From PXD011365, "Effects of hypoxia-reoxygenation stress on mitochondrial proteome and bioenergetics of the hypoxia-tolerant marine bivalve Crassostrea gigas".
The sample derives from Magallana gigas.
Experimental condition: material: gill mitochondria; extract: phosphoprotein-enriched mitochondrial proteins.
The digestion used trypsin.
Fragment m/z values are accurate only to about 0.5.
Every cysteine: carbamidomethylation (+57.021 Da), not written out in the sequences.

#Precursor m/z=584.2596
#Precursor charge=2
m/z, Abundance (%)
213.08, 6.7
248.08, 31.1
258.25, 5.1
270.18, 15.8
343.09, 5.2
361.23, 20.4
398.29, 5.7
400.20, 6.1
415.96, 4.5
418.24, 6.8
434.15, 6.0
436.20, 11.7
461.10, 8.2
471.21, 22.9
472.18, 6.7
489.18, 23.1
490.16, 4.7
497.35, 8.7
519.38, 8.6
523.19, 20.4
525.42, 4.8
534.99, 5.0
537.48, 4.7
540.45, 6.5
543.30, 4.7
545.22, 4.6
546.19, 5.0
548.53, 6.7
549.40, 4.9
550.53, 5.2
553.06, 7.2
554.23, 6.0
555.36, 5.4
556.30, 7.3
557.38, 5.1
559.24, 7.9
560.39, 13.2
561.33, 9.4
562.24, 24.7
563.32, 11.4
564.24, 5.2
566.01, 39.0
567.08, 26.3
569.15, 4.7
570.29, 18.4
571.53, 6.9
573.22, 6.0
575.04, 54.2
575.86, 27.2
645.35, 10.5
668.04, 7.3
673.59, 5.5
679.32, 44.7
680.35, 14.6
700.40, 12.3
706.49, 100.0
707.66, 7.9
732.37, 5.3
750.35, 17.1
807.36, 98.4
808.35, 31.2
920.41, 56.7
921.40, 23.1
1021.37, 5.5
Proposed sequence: SCIGAVGSCEK 99%
Modifications: only the fixed ones
Elemental formula: C45H78N14O18S2
Share of listed intensity explained: 56%
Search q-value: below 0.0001
Peaks accounted for:
- 248.08: b2+
- 343.09: b3-H2O+
- 361.23: b3+
- 400.20: b4-H2O+
- 436.20: y3+
- 471.21: b5-H2O+
- 472.18: b5-H2O+ isotope
- 489.18: b5+
- 490.16: b5+ isotope
- 523.19: y4+
- 562.24: y5-H2O+
- 563.32: y5-H2O+ isotope
- 570.29: b6-H2O+
- 575.04: prec-H2O++
- 645.35: b7+
- 679.32: y6+
- 680.35: y6+ isotope
- 750.35: y7+
- 807.36: y8+
- 808.35: y8+ isotope
- 920.41: y9+
- 921.40: y9+ isotope
- 1021.37: b10+